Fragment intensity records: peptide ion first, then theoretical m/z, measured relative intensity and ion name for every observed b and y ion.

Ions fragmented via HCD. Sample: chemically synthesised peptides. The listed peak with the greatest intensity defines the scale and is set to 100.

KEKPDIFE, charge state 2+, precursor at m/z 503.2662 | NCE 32
148.060	74	y1+
258.145	12	b2+
295.129	100	y2+
299.663	12	b5++
356.205	13	b6++
386.240	21	b3+
429.740	10	b7++
598.320	32	b5+
620.293	22	y5+
711.404	75	b6+
748.388	16	y6+
858.472	23	b7+
877.430	20	y7+

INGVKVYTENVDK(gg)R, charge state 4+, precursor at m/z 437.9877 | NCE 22
175.119	13	y1+
209.132	14	y2++
228.134	23	b2+
266.646	4	y3++
285.156	3	b3+
316.180	14	y4++
373.201	14	y5++
384.224	3	b4+
413.211	5	y9+++
417.257	42	y2+
455.909	3	y10+++
488.246	27	y7++
488.932	14	y11+++
502.774	10	b9++
507.939	69	y12+++
532.284	94	y3+
545.953	100	y13+++
559.796	35	b10++
569.778	14	y8++
619.312	16	y9++
631.352	28	y4+
683.360	15	y10++
732.894	5	y11++
745.395	25	y5+
761.405	18	y12++
874.438	8	y6+
1004.541	7	b9+

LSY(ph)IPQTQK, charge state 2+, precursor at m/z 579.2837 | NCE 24
147.113	3	y1+
201.123	19	b2+
275.171	2	y2+
376.219	8	y3+
444.153	41	b3+
504.278	2	y4+
522.742	32	y8++
557.237	38	b4+
601.330	100	y5+
654.290	1	b5+
714.414	20	y6+
782.348	3	b6+
883.396	1	b7+
957.444	43	y7+
1011.455	2	b8+
1044.476	28	y8+

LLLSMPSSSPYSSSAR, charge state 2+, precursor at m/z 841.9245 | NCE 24
227.175	13	b2+
340.259	6	b3+
427.292	7	b4+
558.332	13	b5+
563.262	15	y11++
628.782	7	y12++
672.298	2	y13++
728.840	7	y14++
767.368	8	y7+
785.383	1	y15++
854.400	4	y8+
941.432	2	y9+
1028.464	4	y10+
1125.517	100	y11+
1256.558	7	y12+
1343.590	10	y13+
1456.674	2	y14+